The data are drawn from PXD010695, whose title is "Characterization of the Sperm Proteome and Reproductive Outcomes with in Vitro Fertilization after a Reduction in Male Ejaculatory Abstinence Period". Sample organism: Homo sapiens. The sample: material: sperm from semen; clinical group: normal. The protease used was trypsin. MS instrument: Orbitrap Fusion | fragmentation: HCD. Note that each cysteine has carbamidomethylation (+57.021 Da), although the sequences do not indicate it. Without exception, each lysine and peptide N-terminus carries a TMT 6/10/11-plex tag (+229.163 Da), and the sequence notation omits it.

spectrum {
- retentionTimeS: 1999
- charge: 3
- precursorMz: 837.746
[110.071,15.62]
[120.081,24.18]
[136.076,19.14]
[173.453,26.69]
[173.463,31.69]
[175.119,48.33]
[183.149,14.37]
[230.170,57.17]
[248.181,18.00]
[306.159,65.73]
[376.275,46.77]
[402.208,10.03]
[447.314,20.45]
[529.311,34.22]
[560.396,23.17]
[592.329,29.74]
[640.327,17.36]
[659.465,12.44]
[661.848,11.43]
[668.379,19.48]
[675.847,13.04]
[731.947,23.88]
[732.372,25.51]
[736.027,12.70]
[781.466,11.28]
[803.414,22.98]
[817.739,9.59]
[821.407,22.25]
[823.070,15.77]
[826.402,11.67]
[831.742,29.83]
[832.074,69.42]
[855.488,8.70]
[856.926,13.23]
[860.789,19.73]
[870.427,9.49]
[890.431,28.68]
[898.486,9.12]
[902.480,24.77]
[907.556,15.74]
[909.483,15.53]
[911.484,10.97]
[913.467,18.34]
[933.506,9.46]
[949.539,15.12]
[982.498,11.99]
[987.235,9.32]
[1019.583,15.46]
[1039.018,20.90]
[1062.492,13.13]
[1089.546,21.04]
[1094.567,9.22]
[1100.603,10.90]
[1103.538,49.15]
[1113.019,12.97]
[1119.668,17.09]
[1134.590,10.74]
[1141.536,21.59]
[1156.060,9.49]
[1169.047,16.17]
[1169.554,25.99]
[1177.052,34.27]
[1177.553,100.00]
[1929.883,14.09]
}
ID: not identified